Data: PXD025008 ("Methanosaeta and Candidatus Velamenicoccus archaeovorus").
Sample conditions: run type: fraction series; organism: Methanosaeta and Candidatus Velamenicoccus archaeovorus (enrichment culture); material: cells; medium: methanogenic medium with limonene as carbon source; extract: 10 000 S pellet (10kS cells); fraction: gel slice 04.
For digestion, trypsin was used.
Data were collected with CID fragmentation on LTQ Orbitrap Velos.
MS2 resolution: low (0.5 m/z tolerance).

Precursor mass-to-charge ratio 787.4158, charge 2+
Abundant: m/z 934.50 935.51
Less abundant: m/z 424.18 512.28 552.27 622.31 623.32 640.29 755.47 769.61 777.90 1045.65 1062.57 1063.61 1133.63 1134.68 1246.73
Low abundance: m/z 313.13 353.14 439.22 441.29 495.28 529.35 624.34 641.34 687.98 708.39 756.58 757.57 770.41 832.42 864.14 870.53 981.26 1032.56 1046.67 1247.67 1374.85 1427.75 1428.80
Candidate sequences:
  AQGALAQPETM[Oxidation]TLVK 99%
Molecular formula: C67H116N18O23S
Theoretical neutral mass: 1572.8181 Da
Precursor mass error: -0.7 ppm
Share of listed intensity explained: 83%
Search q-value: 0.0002
Annotation: 424.18 (b5-NH3), 441.29 (b5), 495.28 (b6-NH3), 512.28 (b6), 622.31 (b7-H2O), 623.32 (b7-NH3), 624.34 (b7-NH3 isotope), 640.29 (b7), 641.34 (b7 isotope), 687.98 (y13++), 708.39 (y6), 934.50 (y8), 935.51 (y8 isotope), 1045.65 (y9-NH3), 1046.67 (y9-NH3 isotope), 1062.57 (y9), 1063.61 (y9 isotope), 1133.63 (y10), 1134.68 (y10 isotope), 1246.73 (y11), 1247.67 (y11 isotope), 1374.85 (y13), 1427.75 (b14), 1428.80 (b14 isotope)